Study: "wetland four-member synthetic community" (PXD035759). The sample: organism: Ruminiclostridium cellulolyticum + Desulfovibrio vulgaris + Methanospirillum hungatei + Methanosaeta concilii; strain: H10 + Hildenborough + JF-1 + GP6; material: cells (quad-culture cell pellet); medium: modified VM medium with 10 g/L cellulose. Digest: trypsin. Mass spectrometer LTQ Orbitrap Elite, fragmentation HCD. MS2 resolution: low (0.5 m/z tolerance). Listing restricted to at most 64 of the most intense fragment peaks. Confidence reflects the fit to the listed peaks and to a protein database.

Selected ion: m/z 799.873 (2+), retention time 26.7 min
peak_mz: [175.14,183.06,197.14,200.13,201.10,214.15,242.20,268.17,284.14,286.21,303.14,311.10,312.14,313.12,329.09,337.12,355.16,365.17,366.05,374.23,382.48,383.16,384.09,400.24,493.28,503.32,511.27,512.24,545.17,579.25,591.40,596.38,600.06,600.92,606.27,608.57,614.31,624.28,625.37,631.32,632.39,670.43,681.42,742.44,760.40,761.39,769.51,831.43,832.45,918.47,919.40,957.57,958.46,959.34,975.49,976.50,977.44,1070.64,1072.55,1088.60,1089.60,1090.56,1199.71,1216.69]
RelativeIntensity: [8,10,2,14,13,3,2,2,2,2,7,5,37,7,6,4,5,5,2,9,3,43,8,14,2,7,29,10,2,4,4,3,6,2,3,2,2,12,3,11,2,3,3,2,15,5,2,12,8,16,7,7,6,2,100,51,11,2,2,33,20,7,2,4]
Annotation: y1 175.14 | y2 303.14 | y3 374.23 | y4 503.32 | y5 631.32 | y6 760.40 | y7 831.43 | y8 918.47 | y9 975.49 | y10 1088.60 | y11 1216.69 | b2 183.06 | b3 312.14 | b4 383.16 | b5 511.27 | b6 624.28 | b7 681.42 | y2-NH3 286.21 | y5-NH3 614.31 | y9-H2O 957.57 | y10-H2O 1070.64 | b4-H2O 365.17 | b5-H2O 493.28 | b6-H2O 606.27 | a3 284.14 | a4 355.16 | a6 596.38 | b4 M+1 384.09 | b5 M+1 512.24 | b6 M+1 625.37 | y5 M+1 632.39 | y6 M+1 761.39 | y7 M+1 832.45 | y8 M+1 919.40 | y9 M+1 976.50 | y10 M+1 1089.60
Interpretation: (pyro)-QAEAQIGSAEQEAQR
P(correct): 99%
Modifications: cyclisation to pyroglutamate on the N-terminus
Share of listed intensity explained: 79%
Order taken from the database: Q1-A2